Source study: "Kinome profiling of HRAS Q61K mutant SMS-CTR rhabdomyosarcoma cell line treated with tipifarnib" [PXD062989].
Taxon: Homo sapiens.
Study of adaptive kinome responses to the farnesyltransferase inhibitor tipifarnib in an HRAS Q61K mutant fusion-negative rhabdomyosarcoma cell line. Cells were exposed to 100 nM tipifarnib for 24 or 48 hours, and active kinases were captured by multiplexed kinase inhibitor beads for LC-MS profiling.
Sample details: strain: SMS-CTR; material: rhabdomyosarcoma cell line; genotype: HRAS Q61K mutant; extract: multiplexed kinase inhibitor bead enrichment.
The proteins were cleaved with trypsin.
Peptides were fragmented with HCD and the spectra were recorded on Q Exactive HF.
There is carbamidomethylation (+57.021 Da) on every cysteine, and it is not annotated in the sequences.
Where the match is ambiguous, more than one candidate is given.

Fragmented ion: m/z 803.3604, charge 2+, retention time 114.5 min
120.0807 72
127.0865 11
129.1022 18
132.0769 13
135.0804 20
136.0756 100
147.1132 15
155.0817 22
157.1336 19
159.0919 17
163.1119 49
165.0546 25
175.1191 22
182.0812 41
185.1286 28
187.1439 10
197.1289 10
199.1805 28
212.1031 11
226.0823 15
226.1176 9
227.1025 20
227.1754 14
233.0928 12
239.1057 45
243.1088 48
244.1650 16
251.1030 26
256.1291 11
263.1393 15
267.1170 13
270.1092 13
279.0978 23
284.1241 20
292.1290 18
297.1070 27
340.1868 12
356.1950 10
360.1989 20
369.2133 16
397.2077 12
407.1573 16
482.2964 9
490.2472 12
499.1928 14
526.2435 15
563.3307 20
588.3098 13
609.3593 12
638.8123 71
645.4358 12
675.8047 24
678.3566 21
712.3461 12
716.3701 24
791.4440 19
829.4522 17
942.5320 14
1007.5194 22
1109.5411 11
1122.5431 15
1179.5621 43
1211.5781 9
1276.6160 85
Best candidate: GPELLVDYQMYDY (confidence 0.85) or anything else (confidence 0.15)
Modifications: none
Calculated mass: 1604.7069 Da
Mass error: -0.4 ppm
Explained intensity: 20%
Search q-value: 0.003
Specificity: one end was not made by the enzyme
Interpreted peaks:
120.0807 72 unknown
127.0865 11 a2
129.1022 18 unknown
132.0769 13 unknown
135.0804 20 unknown
136.0756 100 imm. Y
147.1132 15 unknown
155.0817 22 b2
157.1336 19 unknown
159.0919 17 unknown
163.1119 49 unknown
165.0546 25 unknown
175.1191 22 unknown
182.0812 41 y1
185.1286 28 unknown
187.1439 10 unknown
197.1289 10 unknown
199.1805 28 unknown
212.1031 11 unknown
226.0823 15 unknown
226.1176 9 unknown
227.1025 20 unknown
227.1754 14 unknown
233.0928 12 unknown
239.1057 45 unknown
243.1088 48 unknown
244.1650 16 unknown
251.1030 26 unknown
256.1291 11 a3
263.1393 15 unknown
267.1170 13 unknown
270.1092 13 unknown
279.0978 23 y2-H2O
284.1241 20 b3
292.1290 18 unknown
297.1070 27 y2
340.1868 12 unknown
356.1950 10 unknown
360.1989 20 unknown
369.2133 16 a4
397.2077 12 b4
407.1573 16 unknown
482.2964 9 unknown
490.2472 12 unknown
499.1928 14 unknown
526.2435 15 unknown
563.3307 20 unknown
588.3098 13 unknown
609.3593 12 b6
638.8123 71 unknown
645.4358 12 unknown
675.8047 24 unknown
678.3566 21 unknown
712.3461 12 unknown
716.3701 24 unknown
791.4440 19 unknown
829.4522 17 unknown
942.5320 14 unknown
1007.5194 22 unknown
1109.5411 11 unknown
1122.5431 15 unknown
1179.5621 43 unknown
1211.5781 9 unknown
1276.6160 85 unknown